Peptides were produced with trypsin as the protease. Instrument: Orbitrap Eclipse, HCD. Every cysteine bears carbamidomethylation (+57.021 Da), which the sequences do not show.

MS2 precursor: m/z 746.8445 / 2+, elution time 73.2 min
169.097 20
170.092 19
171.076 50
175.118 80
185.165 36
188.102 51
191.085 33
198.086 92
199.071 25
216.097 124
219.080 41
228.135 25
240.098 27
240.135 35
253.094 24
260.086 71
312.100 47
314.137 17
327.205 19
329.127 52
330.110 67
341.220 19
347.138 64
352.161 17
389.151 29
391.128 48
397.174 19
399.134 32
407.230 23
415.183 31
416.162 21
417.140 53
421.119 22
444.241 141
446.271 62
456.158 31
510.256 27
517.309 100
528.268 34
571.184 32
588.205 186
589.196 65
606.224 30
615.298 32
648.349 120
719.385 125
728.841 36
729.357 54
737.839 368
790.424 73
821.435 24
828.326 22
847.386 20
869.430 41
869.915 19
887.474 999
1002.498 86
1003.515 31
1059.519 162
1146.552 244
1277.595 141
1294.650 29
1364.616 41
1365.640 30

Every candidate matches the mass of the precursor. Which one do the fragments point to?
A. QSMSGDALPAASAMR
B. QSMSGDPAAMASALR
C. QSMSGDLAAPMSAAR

Final answer: B, QSMSGDPAAMASALR. The matched b and y ions number 11 for A, 15 for B and 11 for C.

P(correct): 99%
What each peak is:
* 169.097 = int. PA
* 175.118 = y(1)
* 188.102 = a(2)
* 191.085 = int. SM-CO
* 198.086 = b(2)-H2O
* 199.071 = b(2)-NH3
* 216.097 = b(2)
* 219.080 = int. SM
* 240.135 = int. PAA
* 260.086 = int. SGD
* 329.127 = b(3)-H2O
* 330.110 = b(3)-NH3
* 347.138 = b(3)
* 391.128 = int. MSGD
* 416.162 = b(4)-H2O
* 417.140 = b(4)-NH3
* 444.241 = y(9)²⁺
* 446.271 = y(4)
* 517.309 = y(5)
* 588.205 = b(6)-H2O
* 589.196 = b(6)-NH3
* 648.349 = y(6)
* 719.385 = y(7)
* 737.839 = prec-H2O²⁺
* 790.424 = y(8)
* 887.474 = y(9)
* 1002.498 = y(10)
* 1059.519 = y(11)
* 1146.552 = y(12)
* 1277.595 = y(13)
* 1364.616 = y(14)